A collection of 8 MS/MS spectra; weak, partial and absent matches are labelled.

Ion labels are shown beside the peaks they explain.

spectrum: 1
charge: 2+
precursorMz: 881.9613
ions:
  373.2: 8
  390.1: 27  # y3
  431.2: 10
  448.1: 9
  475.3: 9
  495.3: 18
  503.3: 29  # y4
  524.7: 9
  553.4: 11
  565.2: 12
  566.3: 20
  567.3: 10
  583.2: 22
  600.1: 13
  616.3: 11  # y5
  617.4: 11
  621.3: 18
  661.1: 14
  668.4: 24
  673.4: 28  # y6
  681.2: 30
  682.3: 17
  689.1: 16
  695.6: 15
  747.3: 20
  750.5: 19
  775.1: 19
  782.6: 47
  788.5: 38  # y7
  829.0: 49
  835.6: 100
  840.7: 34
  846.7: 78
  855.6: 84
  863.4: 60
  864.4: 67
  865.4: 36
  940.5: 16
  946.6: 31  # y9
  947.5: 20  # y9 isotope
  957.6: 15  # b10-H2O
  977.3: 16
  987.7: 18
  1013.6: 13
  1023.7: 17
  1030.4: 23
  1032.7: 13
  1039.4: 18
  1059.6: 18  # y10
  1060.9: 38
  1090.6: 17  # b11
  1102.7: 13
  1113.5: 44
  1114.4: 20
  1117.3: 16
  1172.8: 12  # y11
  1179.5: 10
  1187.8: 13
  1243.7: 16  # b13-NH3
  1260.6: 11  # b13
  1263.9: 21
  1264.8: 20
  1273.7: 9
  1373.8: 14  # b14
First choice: TSLSDSLLASN[+0.9840]GIISQR
Posterior probability: 0.85
Modifications: deamidation on N11 | Observed mass: 1761.908 Da

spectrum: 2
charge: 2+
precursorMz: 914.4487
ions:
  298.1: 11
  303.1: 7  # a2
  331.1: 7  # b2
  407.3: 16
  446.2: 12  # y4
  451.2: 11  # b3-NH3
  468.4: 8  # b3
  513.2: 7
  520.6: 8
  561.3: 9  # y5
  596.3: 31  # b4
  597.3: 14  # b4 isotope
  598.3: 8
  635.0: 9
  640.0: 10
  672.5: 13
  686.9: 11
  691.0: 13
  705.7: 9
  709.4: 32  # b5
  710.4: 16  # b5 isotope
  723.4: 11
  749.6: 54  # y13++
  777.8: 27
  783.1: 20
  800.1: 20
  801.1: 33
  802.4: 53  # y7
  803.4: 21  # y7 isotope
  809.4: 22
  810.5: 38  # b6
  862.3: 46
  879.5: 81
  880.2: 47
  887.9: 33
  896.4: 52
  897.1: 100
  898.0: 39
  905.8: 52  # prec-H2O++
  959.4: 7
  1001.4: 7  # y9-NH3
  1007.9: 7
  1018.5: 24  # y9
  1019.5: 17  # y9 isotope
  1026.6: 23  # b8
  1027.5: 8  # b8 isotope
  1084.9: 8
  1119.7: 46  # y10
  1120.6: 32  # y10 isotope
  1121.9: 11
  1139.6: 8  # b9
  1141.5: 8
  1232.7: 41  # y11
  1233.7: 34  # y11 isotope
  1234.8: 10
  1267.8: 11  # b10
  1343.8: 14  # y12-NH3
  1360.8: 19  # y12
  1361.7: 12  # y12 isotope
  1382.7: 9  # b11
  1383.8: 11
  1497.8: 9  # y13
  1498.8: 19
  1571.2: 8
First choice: [+57.0215]-C[+57.0215]IHQLTTDLQDEVAK
Posterior probability: 0.60
Runners-up: C[+57.0215]IH[+57.0215]QLTTDLQDEVAK, probability 0.10
The fragments leave the site open.
Observed mass: 1826.883 Da

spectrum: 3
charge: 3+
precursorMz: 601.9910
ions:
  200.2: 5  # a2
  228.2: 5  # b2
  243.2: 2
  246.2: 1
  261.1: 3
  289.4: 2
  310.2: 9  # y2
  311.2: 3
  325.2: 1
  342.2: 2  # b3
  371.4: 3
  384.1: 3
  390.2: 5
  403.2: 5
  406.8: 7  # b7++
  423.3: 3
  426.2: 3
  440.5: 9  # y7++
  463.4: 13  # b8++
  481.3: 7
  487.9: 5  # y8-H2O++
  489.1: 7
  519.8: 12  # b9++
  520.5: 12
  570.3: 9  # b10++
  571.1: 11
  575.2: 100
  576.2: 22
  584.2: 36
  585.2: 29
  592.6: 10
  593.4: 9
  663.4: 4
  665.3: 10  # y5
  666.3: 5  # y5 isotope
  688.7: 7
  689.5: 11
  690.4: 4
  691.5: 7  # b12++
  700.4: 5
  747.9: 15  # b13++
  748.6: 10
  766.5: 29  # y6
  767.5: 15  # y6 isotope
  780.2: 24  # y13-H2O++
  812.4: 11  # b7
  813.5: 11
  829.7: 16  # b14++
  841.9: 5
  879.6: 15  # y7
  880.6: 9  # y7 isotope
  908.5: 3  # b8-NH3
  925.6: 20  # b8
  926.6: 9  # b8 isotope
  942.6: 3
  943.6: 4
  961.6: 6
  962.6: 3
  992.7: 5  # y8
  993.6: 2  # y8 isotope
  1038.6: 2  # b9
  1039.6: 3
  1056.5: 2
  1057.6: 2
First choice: NINVQD[+57.0215]ALLTNQLYK
Posterior probability: 0.55
Runners-up: [+57.0215]-NINVQDALLTNQLYK, probability 0.05
The fragments leave the site open.
Observed mass: 1802.951 Da

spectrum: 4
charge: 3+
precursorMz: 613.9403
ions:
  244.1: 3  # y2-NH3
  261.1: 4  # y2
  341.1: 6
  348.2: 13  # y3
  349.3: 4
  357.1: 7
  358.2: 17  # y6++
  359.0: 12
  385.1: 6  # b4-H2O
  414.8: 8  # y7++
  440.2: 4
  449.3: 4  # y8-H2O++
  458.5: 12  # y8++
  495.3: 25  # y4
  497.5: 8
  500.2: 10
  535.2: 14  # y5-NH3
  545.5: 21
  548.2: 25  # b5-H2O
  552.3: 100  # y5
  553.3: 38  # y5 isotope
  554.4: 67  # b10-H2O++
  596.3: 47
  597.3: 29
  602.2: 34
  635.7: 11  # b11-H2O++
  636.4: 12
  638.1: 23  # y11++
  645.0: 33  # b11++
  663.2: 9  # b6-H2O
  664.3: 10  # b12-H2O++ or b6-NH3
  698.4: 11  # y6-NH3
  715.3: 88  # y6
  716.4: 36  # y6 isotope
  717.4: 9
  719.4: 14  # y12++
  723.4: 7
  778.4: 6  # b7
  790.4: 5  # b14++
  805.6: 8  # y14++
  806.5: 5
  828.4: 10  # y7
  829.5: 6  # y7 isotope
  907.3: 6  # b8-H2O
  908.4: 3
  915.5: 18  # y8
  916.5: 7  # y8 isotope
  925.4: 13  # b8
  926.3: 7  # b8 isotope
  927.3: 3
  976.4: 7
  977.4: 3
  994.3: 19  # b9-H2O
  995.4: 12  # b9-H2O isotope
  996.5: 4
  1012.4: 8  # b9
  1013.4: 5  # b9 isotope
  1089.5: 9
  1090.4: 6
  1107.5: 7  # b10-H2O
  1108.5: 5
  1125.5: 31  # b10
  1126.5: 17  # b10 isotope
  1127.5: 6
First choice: ETN[+0.9840]GYDPFSIYGFSNK
Posterior probability: 0.95
Modifications: deamidation on N3 | Observed mass: 1838.799 Da

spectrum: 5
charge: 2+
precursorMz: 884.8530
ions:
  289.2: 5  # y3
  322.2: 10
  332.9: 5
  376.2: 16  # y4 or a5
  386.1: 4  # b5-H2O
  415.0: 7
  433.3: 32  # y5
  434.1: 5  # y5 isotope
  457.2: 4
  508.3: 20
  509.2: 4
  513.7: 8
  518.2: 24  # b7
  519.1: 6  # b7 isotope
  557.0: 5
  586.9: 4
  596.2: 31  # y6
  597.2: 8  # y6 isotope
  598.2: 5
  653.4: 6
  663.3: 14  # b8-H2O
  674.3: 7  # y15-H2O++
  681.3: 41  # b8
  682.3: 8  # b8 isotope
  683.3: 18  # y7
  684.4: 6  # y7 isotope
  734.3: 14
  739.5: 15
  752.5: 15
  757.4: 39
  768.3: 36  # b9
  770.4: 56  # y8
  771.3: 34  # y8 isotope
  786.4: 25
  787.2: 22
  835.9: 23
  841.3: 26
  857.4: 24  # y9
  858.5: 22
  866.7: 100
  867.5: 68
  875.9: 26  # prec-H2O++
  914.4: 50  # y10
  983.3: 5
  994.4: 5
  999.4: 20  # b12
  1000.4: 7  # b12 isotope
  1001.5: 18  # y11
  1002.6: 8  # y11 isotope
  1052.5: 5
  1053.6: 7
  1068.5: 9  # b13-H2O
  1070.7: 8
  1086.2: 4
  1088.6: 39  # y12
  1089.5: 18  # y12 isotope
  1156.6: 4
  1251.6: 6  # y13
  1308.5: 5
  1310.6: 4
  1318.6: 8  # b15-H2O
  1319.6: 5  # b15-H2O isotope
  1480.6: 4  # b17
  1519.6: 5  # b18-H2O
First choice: [+27.9949]-GSSSGGGYSSGSSSYGSGGR
Posterior probability: 0.75
Runners-up: GS[+27.9949]SSGGGYSSGSSSYGSGGR, probability 0.05
The fragments leave the site open.
Observed mass: 1767.691 Da

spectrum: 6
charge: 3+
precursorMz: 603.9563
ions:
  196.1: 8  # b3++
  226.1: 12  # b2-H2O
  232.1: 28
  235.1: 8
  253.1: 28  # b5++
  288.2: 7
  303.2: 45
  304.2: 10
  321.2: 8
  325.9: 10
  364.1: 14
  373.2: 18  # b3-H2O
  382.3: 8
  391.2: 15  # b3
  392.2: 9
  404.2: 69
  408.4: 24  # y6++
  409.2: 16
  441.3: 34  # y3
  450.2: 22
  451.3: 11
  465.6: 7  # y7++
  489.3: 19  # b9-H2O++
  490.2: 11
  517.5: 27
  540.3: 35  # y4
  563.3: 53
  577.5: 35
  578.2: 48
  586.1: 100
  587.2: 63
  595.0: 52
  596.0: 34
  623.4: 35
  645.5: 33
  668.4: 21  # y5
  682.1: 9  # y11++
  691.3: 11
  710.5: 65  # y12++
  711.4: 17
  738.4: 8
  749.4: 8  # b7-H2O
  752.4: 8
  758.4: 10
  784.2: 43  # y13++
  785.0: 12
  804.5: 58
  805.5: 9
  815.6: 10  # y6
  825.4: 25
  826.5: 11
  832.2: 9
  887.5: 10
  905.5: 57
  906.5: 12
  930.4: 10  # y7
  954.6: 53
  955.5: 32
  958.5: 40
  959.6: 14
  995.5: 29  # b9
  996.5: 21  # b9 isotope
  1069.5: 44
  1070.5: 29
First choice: [+27.9949]-SKFGGDFLDFQVHER
Posterior probability: 0.80
Runners-up: S[+27.9949]KFGGDFLDFQVHER, probability 0.05
The fragments leave the site open.
Observed mass: 1808.847 Da

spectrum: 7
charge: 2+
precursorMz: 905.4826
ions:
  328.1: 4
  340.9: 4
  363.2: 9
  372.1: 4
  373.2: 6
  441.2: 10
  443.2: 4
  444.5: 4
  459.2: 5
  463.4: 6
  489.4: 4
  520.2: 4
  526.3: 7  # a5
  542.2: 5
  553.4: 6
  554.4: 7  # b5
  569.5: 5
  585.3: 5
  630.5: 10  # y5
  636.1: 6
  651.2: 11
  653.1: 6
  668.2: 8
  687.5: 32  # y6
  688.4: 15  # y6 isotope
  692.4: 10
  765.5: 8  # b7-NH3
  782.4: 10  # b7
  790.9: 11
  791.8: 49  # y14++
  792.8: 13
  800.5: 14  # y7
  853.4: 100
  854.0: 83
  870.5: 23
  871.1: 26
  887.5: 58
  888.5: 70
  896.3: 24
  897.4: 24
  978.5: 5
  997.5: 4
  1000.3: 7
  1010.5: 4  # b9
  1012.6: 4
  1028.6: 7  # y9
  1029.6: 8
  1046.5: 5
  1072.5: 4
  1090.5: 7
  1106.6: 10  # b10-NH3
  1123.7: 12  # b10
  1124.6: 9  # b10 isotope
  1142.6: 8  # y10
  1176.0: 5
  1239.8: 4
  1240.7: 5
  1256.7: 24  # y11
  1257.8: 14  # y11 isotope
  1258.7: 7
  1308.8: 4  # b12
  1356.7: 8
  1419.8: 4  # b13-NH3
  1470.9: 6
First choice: ININVNNNNIGQQQVK
Posterior probability: 0.99
Modifications: none | Observed mass: 1808.951 Da

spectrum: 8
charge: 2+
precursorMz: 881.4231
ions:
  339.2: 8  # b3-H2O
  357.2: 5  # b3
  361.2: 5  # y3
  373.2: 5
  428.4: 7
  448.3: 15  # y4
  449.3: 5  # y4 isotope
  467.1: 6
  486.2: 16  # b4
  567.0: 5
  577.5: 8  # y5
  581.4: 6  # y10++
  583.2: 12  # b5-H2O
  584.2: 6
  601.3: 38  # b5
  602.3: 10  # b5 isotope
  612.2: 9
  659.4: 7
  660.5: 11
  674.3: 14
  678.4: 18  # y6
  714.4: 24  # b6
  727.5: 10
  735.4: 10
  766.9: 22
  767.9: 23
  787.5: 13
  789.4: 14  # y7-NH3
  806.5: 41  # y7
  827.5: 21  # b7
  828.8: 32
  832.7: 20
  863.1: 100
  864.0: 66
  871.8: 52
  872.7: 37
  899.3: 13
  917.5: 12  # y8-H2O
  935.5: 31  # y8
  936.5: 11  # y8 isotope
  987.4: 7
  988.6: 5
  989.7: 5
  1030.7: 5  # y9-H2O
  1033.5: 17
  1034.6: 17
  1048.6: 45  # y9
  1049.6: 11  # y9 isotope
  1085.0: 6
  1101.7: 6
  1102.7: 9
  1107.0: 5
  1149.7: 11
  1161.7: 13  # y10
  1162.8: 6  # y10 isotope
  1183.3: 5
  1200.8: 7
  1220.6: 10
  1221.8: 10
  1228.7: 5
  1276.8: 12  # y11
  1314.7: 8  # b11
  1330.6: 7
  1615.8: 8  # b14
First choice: [+27.9949]-AEQEDIIEKTESVDK
Posterior probability: 0.85
Modifications: formylation on the N-terminus | Observed mass: 1760.832 Da

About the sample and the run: The sample was taken from Saccharomyces cerevisiae. Proteins were proteolysed with trypsin. The instrument in this experiment was Orbitrap Fusion. The fragment scans are low resolution (about ±0.5 m/z).